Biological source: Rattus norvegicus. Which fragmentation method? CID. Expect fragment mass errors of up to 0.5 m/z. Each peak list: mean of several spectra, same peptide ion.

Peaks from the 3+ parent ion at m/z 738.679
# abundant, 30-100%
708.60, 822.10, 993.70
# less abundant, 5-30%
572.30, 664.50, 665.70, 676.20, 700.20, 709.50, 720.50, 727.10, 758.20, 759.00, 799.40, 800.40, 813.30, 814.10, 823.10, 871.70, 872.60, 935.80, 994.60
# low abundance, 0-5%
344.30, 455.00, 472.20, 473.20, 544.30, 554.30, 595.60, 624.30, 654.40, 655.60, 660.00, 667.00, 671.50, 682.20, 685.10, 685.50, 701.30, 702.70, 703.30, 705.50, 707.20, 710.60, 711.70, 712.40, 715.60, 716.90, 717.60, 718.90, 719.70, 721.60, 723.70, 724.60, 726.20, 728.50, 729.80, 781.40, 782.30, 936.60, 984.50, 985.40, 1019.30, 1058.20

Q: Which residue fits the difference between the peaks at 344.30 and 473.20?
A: A difference of 128.90 is observed; it matches glutamate (E), residue mass 129.04.

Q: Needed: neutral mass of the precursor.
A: The neutral mass is 2213.015 Da, from (m/z − 1.00728) × 3.

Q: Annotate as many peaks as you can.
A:
- 660.00: y10 2+
- 708.60: y11 2+
- 758.20: y12 2+
- 822.10: y13 2+
- 871.70: y14 2+
- 993.70: y16 2+
- 1058.20: y17 2+
- 344.30: b3
- 473.20: b4
- 572.30: b5
- 799.40: b7
- 554.30: b5-H2O
- 781.40: b7-H2O
- 813.30: y13-H2O 2+ or y13-NH3 2+
- 800.40: b7 M+1

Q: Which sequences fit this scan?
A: VEDEVQVPEC(+57.02)EPEKEEIR
Probability: 99%
Alternatives: none close

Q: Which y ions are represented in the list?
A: y10, y11, y12, y13, y14, y16 and y17.

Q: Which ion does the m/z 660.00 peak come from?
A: m/z 660.00 corresponds to y10 2+, i.e. the last 10 residues (ECEPEKEEIR), charge 2+.

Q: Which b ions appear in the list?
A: b3, b4, b5 and b7.